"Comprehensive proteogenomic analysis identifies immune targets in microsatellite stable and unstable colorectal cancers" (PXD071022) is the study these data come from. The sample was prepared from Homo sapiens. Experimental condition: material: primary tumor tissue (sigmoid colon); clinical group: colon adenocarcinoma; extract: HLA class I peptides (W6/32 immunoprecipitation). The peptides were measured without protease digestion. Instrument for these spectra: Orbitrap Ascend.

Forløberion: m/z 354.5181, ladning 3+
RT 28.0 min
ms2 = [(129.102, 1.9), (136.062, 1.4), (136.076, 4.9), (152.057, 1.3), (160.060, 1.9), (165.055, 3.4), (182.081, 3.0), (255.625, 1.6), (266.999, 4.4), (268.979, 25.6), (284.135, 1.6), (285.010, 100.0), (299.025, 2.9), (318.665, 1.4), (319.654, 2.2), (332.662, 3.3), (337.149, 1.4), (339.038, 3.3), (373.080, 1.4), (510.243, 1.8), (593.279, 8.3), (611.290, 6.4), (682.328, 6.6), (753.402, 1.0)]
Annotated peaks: imm. Y at 136.076, y1 at 182.081, b4(2+) at 255.625, b6-H2O(2+) at 332.662, b4 at 510.243, b5-H2O at 593.279, b5 at 611.290, b6 at 682.328
Peptide candidates:
- RESHTAVVY (confidence 0.99)
Elemental formula: C46H72N14O15; Monoisotopic mass: 1060.5302 Da; Error: +2.2 ppm; Share of listed intensity explained: 19%; Bonds covered: 4 of 8; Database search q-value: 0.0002; Protein: Host cell factor 1 (HCFC1, P51610); Measured neutral mass: 1060.532 Da; Order taken from the database: R1-H4